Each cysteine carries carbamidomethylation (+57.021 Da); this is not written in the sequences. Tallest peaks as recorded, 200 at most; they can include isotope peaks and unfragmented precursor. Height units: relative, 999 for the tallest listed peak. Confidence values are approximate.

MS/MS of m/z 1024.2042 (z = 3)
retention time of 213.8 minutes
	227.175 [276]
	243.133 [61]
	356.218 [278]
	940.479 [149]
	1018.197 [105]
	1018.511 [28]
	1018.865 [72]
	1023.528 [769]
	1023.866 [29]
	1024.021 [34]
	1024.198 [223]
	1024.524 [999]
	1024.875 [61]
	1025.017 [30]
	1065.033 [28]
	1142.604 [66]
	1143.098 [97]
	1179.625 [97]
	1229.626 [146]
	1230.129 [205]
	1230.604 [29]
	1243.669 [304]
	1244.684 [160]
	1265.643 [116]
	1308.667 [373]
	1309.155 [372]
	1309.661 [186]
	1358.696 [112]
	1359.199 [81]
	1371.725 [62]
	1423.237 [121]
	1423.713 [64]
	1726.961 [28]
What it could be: {"ILEVSATDIENTQLDGKPLTDLLM(+15.99)APTR": "60%"}
Measured neutral mass: 3069.591 Da
Marked peaks:
1243.669  y11
1229.626  y22++
1308.667  y24++
227.175  b2
356.218  b3
1018.197  precursor-H2O+++
1024.198  precursor+++
243.133  int. LE
1230.129  y22++ M+1

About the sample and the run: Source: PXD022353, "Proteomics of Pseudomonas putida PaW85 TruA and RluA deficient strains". The sample derives from Pseudomonas putida KT2440. The sample: strain: PaW85 (KT2440 isogenic); material: whole cells; genotype: wild type; medium: M9 glucose + casamino acids; time: mid-log phase. For digestion, trypsin was used. MS/MS acquired on LTQ Orbitrap XL.